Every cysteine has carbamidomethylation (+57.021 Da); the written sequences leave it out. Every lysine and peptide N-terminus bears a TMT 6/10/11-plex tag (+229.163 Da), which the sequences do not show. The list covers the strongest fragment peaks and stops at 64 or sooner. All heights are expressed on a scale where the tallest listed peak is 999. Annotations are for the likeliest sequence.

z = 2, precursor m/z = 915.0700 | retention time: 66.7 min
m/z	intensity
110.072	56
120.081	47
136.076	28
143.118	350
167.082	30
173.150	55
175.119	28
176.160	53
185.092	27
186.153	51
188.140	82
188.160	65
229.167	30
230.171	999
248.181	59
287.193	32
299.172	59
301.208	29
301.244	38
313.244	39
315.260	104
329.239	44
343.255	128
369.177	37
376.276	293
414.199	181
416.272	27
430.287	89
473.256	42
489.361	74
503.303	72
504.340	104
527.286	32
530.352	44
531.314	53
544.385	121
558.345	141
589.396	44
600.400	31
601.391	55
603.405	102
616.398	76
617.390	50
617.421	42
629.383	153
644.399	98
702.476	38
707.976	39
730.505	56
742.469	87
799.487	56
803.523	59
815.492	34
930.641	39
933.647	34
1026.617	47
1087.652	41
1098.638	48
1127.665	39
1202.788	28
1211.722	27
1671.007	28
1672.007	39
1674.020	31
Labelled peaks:
  376.276 y1
  504.340 y2
  603.405 y3
  702.476 y4
  803.523 y5
  343.255 b1
  430.287 b2
  558.345 b3
  629.383 b4
  742.469 b5
  799.487 b6
  1026.617 b8
  1127.665 b9
  315.260 a1
  530.352 a3
  601.391 a4
  230.171 intact tag
Peptide: LSQALGNITVVQK (firm, 99%)
Elemental formula: C76[13C]8H147N19[15N]2O23 | Monoisotopic mass: 1828.1188 Da | Mass error: +3.6 ppm | Explained intensity: 49% | Bond coverage: 11 of 12 | Protein match: ATP-dependent (S)-NAD(P)H-hydrate dehydratase (Naxd, Q9CZ42) | Location: 230-242 | Taxon: Mus musculus | Observed mass: 1828.125 Da

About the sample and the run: The sample is from Mus musculus. Sample conditions: material: skeletal muscle. The protease here was trypsin. The measurements were made on Q Exactive HF.